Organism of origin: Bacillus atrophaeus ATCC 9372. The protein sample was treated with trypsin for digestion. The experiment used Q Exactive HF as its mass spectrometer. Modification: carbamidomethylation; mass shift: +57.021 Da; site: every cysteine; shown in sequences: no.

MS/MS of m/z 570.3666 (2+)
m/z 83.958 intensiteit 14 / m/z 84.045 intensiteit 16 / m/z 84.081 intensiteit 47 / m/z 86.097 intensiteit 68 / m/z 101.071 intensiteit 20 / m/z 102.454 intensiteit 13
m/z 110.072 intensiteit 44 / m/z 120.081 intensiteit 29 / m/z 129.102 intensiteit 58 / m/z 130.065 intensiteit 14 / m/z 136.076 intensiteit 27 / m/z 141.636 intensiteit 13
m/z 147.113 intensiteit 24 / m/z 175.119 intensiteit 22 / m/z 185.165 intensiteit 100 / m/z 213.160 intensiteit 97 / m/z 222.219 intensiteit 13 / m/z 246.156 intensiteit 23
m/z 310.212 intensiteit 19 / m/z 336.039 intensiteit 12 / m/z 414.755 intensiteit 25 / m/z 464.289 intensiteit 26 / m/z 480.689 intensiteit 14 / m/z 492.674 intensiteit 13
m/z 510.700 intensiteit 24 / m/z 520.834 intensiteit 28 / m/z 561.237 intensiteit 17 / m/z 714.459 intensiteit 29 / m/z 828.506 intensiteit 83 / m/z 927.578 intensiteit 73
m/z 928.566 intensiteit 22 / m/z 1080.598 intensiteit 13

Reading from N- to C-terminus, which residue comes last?
Arginine (R)

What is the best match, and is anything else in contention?
VLVNGQLLKR
Estimated confidence: 99%
Also possible: n/a

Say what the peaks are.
[(84.045, "imm. Q-NH3"), (84.081, "imm. K-NH3"), (86.097, "imm. L/I"), (101.071, "imm. Q"), (175.119, "y1"), (185.165, "a2"), (213.160, "b2"), (414.755, "y7++"), (464.289, "y8++"), (520.834, "y9++"), (714.459, "y6"), (828.506, "y7"), (927.578, "y8")]